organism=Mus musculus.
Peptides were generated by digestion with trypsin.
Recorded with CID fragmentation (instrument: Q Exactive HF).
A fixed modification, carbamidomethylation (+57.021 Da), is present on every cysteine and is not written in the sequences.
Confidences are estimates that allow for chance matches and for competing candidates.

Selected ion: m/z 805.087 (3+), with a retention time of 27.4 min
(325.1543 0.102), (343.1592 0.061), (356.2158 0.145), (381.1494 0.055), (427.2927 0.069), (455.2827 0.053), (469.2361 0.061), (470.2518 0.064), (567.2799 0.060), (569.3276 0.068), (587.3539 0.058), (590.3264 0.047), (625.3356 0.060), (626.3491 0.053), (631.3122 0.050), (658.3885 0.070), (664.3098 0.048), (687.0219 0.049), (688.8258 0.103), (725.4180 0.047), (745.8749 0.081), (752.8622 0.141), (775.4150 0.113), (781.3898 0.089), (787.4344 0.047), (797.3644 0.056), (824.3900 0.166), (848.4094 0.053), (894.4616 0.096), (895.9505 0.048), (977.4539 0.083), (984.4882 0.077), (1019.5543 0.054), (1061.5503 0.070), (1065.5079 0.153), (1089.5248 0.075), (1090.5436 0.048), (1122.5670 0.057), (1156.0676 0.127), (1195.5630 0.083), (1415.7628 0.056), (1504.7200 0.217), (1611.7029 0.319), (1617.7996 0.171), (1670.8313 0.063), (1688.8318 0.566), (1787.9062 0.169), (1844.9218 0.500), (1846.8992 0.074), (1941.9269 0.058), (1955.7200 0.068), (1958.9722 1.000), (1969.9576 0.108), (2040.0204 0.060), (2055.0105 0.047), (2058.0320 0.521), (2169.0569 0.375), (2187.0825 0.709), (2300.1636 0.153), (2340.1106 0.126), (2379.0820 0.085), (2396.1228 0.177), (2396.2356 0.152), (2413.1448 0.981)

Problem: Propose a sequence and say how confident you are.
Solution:
* LLEVNGVALQDAEHHEAVEALR (0.99)

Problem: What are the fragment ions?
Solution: 343.1592 int(EVN), 356.2158 b3, 427.2927 a4, 455.2827 b4, 569.3276 b5, 587.3539 y5, 626.3491 b6, 631.3122 y11^2, 658.3885 y6, 688.8258 y12^2, 725.4180 b7, 752.8622 y13^2, 787.4344 y7, 894.4616 y16^2, 1061.5503 y9, 1504.7200 y13, 1617.7996 y14, 1670.8313 y15-H2O, 1688.8318 y15, 1787.9062 y16, 1844.9218 y17, 1941.9269 y18-NH3, 1958.9722 y18, 2040.0204 y19-H2O, 2055.0105 b19, 2058.0320 y19, 2169.0569 y20-H2O, 2187.0825 y20, 2300.1636 y21

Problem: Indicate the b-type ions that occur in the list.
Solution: b3, b4, b5, b6, b7 and b19.

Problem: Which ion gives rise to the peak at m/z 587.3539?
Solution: The peak at m/z 587.3539 comes from y5, that is, the last 5 residues (VEALR), charge 1+.